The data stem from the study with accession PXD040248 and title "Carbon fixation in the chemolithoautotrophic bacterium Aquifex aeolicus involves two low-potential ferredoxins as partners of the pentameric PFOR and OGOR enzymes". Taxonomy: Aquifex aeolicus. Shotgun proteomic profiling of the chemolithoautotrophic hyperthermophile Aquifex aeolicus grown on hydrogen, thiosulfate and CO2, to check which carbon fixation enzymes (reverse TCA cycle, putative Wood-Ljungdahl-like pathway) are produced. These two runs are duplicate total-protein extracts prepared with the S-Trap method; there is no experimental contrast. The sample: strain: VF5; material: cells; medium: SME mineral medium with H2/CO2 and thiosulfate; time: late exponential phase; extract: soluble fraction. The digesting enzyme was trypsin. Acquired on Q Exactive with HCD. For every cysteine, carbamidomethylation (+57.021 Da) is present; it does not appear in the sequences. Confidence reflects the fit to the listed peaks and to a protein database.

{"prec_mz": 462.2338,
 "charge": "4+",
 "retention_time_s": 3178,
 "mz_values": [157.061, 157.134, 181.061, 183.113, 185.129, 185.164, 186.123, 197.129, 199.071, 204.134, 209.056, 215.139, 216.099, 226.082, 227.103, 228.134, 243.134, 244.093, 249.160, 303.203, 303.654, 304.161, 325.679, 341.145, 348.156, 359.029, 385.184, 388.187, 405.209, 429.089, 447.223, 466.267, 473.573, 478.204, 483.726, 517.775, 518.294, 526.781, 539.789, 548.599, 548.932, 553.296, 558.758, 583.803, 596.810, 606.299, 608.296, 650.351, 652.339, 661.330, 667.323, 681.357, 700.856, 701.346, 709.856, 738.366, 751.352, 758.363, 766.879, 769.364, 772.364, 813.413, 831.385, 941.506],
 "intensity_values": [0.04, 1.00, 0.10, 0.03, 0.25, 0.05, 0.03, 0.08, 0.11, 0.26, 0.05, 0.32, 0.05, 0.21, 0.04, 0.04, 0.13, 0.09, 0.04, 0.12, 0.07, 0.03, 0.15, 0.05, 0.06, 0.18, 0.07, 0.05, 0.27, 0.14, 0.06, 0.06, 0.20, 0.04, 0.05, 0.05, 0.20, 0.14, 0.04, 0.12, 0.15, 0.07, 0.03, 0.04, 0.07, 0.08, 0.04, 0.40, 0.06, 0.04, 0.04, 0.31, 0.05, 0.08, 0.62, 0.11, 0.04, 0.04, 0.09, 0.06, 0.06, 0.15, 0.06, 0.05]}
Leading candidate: ALENPENHKYPSYVGK (confidence 99%)
PTMs: none; Elemental formula: C83H124N22O26; Mass error: +0.2 ppm; Explained intensity: 64%; Backbone bonds with an ion: 13 of 15; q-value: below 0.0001; Protein match: LL-diaminopimelate aminotransferase (dapL, O66630); Taxon: Aquifex aeolicus; Neutral mass: 1844.906 Da; Order not fixed by the main ion series: A1-L2, G15-K16
Fragment assignments: 204.13 is y2+, 303.20 is y3+, 466.27 is y4+, 553.30 is y5+, 650.35 is y6+, 325.68 is y6++, 813.41 is y7+, 941.51 is y8+, 539.79 is y9++, 596.81 is y10++, 661.33 is y11++, 709.86 is y12++, 473.57 is y12+++, 766.88 is y13++, 185.13 is b2+, 772.36 is b13++, 186.12 is y2-H2O+, 700.86 is y12-H2O++, 701.35 is y12-NH3++, 758.36 is y13-NH3++, 157.13 is a2+, 215.14 is internal-LE-CO, 216.10 is internal-EN-CO, 226.08 is internal-EN-H2O, 227.10 is internal-PE, 243.13 is internal-LE, 244.09 is internal-EN, 341.15 is internal-ENP, 348.16 is internal-YPS, 447.22 is internal-PSYV, 478.20 is internal-PENH, 606.30 is internal-PENHK, 769.36 is internal-PENHKY